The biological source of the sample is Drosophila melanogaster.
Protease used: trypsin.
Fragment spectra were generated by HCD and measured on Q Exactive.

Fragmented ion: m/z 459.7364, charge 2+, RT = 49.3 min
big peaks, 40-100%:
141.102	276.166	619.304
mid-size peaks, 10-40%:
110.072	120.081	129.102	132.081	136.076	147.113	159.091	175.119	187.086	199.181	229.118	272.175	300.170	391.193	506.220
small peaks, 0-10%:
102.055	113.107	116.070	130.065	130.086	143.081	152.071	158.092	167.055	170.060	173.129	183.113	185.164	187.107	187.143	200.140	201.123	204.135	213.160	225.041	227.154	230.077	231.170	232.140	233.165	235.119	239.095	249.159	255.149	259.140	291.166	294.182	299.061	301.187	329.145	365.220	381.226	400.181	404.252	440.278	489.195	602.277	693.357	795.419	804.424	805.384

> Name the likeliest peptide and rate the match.
#1 WLLDN[Deamidated]TR: firm, 99%

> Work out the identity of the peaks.
175.12 = y1 +R | 276.17 = y2 +T | 391.19 = y3 +N[Deamidated] | 506.22 = y4 +D | 619.30 = y5 +L | 300.17 = b2 +WL | 158.09 = y1-NH3 | 259.14 = y2-NH3 | 489.20 = y4-NH3 | 602.28 = y5-NH3 | 272.18 = a2 | 201.12 = int LD-CO | 229.12 = int LD | 159.09 = imm. W

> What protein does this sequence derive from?
Uncharacterized protein, isoform E (Dmel\CG4678, B7Z0Z5), residues 162 to 168; the same sequence is also encoded elsewhere (other genes: 2).

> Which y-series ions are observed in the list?
y1, y2, y3, y4 and y5.